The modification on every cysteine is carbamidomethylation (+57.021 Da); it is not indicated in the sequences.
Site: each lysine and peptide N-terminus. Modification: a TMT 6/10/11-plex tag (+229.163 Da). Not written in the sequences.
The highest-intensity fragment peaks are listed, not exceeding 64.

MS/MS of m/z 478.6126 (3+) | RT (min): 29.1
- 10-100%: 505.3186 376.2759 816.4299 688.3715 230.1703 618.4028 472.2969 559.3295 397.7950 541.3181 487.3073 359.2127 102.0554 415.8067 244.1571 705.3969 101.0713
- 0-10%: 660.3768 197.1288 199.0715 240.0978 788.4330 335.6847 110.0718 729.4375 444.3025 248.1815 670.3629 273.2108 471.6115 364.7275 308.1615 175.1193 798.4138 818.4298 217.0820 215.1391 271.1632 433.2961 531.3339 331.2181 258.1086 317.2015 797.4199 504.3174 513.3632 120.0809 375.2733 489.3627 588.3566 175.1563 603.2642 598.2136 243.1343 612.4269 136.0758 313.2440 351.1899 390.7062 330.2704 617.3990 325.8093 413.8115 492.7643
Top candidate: ELSEQIEK (confidence 0.99)
Intensity explained: 78%
Backbone bonds with an ion: 7 of 7
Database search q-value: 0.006
Organism: Mus musculus
Order taken from the database: none
Fragment matches: Imm-Q 101.0713, Imm-E 102.0554, internal SE-H2O 199.0715, internal IE-CO 215.1391, internal SE 217.0820, cleaved tag 230.1703, internal EQ-H2O 240.0978, internal IE 243.1343, y2-H2O²⁺ 244.1571, internal EQ 258.1086, a1 331.2181, b1 359.2127, y4-H2O²⁺ 364.7275, y1 376.2759, a2 444.3025, b2 472.2969, y2-H2O 487.3073, y2 505.3186, a3 531.3339, b3-H2O 541.3181, b3 559.3295, y3 618.4028, a4 660.3768, b4-H2O 670.3629, b4 688.3715, y4-NH3 729.4375, a5 788.4330, b5-H2O 798.4138, b5 816.4299

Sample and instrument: The sample under study is from Mus musculus. The digestion used trypsin. The measurements were made on Q Exactive.